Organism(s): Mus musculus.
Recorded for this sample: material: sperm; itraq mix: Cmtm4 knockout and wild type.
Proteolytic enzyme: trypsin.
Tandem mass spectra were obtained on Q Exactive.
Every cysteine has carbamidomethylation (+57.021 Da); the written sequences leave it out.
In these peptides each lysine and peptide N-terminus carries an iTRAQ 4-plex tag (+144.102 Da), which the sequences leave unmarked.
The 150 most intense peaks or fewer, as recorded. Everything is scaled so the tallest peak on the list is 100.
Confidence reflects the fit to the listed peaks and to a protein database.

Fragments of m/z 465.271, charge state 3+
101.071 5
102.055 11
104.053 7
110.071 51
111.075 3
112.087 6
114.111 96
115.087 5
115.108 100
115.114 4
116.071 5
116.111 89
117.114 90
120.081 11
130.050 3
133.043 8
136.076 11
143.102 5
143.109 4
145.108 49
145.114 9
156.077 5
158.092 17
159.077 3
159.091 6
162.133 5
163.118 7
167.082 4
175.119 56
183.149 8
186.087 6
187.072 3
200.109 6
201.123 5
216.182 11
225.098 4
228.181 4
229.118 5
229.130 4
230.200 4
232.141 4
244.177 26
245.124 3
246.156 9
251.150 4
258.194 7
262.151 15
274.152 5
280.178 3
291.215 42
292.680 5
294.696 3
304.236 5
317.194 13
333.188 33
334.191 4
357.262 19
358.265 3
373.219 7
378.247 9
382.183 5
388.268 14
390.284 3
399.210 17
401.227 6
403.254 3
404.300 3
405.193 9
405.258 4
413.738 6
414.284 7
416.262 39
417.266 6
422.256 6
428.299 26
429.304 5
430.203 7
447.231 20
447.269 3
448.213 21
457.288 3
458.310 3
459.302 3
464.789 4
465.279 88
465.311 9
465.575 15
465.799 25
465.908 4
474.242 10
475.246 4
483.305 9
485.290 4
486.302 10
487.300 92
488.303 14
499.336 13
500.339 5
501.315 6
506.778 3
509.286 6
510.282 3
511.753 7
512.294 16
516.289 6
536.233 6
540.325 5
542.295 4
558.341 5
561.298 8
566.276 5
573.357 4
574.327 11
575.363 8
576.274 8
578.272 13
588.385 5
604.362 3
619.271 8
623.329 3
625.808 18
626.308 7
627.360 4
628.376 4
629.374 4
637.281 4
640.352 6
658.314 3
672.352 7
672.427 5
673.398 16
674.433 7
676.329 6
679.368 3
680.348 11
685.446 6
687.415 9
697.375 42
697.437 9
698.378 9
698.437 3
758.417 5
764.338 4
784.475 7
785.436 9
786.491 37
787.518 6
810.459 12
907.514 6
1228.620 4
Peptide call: TAVAPLGQLHSR
Reliability: 99%
Competing matches: nothing close
Modified residues: only the fixed ones; Bonds covered: 11 of 11; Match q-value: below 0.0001; Protein: Transmembrane protein with metallophosphoesterase domain (Tmppe, D3Z286); Protein positions: 257-268; Organism: Mus musculus; Precursor neutral mass: 1392.791 Da; Order not fixed by the main ion series: none
Ion assignments: 175.119 = y1 | 262.151 = y2 | 399.210 = y3 | 200.109 = y3^2+ | 512.294 = y4 | 640.352 = y5 | 697.375 = y6 | 810.459 = y7 | 907.514 = y8 | 246.156 = b1 | 317.194 = b2 | 416.262 = b3 | 487.300 = b4 | 697.437 = b6 | 158.092 = y1-NH3 | 245.124 = y2-NH3 | 382.183 = y3-NH3 | 623.329 = y5-NH3 | 679.368 = y6-H2O | 680.348 = y6-NH3 | 388.268 = a3 | 459.302 = a4 | 101.071 = immonium Q | 110.071 = immonium H | 112.087 = immonium R-NH3 | 145.108 = cleaved tag | 114.111 = reporter ion | 115.108 = reporter ion | 115.114 = reporter ion | 116.111 = reporter ion | 117.114 = reporter ion | 111.075 = immonium H isotope | 417.266 = b3 isotope | 488.303 = b4 isotope | 698.378 = y6 isotope | 698.437 = b6 isotope